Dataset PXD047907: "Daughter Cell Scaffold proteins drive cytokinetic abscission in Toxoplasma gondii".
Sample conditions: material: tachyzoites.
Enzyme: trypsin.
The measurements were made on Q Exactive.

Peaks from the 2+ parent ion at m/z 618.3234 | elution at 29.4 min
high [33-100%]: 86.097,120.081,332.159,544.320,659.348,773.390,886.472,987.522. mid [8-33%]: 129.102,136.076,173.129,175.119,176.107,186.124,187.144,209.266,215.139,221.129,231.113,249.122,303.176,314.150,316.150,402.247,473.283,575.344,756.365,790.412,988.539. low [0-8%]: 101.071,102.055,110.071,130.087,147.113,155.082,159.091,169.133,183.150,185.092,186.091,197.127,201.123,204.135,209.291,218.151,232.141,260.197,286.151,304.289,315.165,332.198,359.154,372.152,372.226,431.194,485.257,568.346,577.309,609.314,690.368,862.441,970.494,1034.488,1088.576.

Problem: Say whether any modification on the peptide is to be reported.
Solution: No, nothing to report.

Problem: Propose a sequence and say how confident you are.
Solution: {"FTTLNDAAVAGR": "near certain, 99%"}

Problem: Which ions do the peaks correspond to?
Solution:
86.097	immonium L/I
120.081	immonium F
175.119	y1
187.144	internal TL-CO
197.127	internal TL-H2O
215.139	internal TL
221.129	a2
231.113	b2-H2O
232.141	y2
249.122	b2
286.151	y3-NH3
303.176	y3
332.159	b3-H2O
372.152	internal NDAA
402.247	y4
473.283	y5
485.257	y10-H2O 2+
544.320	y6
609.314	parent-H2O 2+
659.348	y7
756.365	y8-NH3
773.390	y8
886.472	y9
970.494	y10-NH3
987.522	y10
1088.576	y11

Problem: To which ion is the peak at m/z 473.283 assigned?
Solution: The annotation at m/z 473.283 is y5, which stands for the last 5 residues (AVAGR), charge 1+.

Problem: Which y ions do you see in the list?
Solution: y1, y2, y3, y4, y5, y6, y7, y8, y9, y10 and y11.

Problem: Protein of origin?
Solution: Aminotransferase, class V superfamily protein (TGGT1_300120, S7UGI2), residues 797 to 808.